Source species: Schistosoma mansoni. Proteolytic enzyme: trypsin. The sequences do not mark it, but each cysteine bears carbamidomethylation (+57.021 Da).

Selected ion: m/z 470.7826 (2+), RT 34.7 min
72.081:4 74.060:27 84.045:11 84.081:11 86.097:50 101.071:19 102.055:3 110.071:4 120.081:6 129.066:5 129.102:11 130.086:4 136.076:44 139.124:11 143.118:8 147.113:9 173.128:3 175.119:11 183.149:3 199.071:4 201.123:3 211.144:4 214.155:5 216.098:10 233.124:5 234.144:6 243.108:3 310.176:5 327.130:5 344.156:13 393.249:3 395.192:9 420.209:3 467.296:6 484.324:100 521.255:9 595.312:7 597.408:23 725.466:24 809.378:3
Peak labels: y1+ +R = 175.119, y4+ +PIV = 484.324, y5+ +I = 597.408, y6+ +Q = 725.466, b2+ +TN = 216.098, b3+ +Q = 344.156, y4-NH3+ = 467.296, b2-NH3+ = 199.071, b3-NH3+ = 327.130, a1+ = 74.060, internal-IP-CO = 183.149, internal-IP = 211.144, internal-NQ = 243.108, imm V = 72.081, imm Q-NH3 = 84.045, imm L/I = 86.097, imm Q = 101.071
Best hit: TNQIPIVR [0.99]
Mods: none; Theoretical neutral mass: 939.5502 Da; Precursor mass error: +0.5 ppm; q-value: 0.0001; Measured neutral mass: 939.551 Da; Order taken from the database: T1-N2, P5-V7